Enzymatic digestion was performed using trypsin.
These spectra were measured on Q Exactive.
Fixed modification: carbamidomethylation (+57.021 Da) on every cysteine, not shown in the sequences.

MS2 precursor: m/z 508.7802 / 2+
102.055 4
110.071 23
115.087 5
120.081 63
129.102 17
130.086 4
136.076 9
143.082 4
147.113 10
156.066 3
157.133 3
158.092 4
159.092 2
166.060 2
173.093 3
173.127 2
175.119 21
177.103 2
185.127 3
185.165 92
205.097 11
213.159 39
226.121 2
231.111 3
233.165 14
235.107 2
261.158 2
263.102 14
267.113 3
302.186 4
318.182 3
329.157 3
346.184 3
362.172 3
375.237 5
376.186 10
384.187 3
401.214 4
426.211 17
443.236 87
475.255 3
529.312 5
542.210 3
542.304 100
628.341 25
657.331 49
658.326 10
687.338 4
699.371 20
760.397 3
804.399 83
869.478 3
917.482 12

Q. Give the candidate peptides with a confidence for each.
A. VLFDVPNGR
Confidence: 0.99

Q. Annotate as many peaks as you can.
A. 542.304 (y5+) | 185.165 (a2+) | 443.236 (y4+) | 804.399 (y7+) | 120.081 (imm. F) | 657.331 (y6+) | 213.159 (b2+) | 175.119 (y1+) | 426.211 (y4-NH3+) | 233.165 (int. LF-CO) | 263.102 (int. FD) | 917.482 (y8+) | 376.186 (int. LFD) | 158.092 (y1-NH3+) | 346.184 (y3+) | 362.172 (int. FDV) | 475.255 (b4+) | 329.157 (y3-NH3+) | 261.158 (int. LF) | 235.107 (int. FD-CO)

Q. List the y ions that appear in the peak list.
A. y1, y3, y4, y5, y6, y7 and y8.

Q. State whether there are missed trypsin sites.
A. The peptide contains none.

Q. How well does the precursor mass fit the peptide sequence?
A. Calc. m/z 508.7798, error +0.8 ppm.

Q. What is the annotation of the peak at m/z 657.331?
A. The m/z 657.331 peak is y6+, meaning the last 6 residues (DVPNGR), charge 1+.